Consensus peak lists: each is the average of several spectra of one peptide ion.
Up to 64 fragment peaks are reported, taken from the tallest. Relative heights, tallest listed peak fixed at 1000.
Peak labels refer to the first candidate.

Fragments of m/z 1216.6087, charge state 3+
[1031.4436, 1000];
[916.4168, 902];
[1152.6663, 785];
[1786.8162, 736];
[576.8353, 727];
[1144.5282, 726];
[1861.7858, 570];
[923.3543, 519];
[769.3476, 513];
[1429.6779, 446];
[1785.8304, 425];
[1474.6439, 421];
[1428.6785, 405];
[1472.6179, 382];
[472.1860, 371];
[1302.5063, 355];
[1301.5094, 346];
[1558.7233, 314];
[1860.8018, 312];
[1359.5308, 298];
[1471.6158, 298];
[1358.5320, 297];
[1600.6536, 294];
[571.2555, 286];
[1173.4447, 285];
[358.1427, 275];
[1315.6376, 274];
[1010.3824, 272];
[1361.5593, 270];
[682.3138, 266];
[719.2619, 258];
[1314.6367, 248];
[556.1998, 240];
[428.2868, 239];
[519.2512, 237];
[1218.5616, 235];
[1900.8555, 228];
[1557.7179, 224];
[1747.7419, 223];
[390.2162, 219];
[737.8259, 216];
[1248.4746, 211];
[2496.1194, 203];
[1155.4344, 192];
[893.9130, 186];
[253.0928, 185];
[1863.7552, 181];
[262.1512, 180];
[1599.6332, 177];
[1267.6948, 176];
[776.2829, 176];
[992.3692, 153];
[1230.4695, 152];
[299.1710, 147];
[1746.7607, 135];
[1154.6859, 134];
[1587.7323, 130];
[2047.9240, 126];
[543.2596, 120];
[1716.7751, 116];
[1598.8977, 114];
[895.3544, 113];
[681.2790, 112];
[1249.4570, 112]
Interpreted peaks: 428.2868 is y4+, 1152.6663 is y11+, 576.8353 is y11++, 1267.6948 is y12+, 1598.8977 is y15+, 1248.4746 is b11+, 1361.5593 is b12+, 681.2790 is b12++, 1474.6439 is b13+, 737.8259 is b13++, 1587.7323 is b14+, 1716.7751 is b15+, 1230.4695 is b11-H2O+, 1249.4570 is b11+ isotope
Proposed peptide: E[Glu->pyro-Glu]GDYQRADESDLILEGYIAFLDPPKETTAPALK (90%)
Modified residues: cyclisation to pyroglutamate on E1 | Explained intensity: 19% | Bonds covered: 9 of 32 | Taxon: Escherichia coli | Residues the ladder does not order: E1-D11, G16-I18, A19-L21, P23-A29, P30-K33

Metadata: Sample organism: Escherichia coli. Fragmentation by HCD.